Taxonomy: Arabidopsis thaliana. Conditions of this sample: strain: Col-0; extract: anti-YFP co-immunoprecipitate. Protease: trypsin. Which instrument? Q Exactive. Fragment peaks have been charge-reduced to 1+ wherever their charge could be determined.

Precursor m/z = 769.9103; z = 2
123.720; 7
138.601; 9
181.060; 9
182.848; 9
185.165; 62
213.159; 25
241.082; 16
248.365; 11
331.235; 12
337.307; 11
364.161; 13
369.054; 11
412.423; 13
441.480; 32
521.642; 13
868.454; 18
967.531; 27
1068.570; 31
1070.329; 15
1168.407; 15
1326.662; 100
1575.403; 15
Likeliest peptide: IVEETVDQFFALK, probability 0.90
PTMs: none | Precursor mass error: +2.1 ppm | Cleavages seen: 5 of 12 | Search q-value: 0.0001 | Order taken from the database: I1-V2, D7-F10, A11-K13
Fragment assignments:
123.720; 7 [?]
138.601; 9 [?]
181.060; 9 [?]
182.848; 9 [?]
185.165; 62 [a2]
213.159; 25 [b2]
241.082; 16 [?]
248.365; 11 [?]
331.235; 12 [y3]
337.307; 11 [?]
364.161; 13 [?]
369.054; 11 [?]
412.423; 13 [?]
441.480; 32 [?]
521.642; 13 [?]
868.454; 18 [y7]
967.531; 27 [y8]
1068.570; 31 [y9]
1070.329; 15 [?]
1168.407; 15 [?]
1326.662; 100 [y11]
1575.403; 15 [?]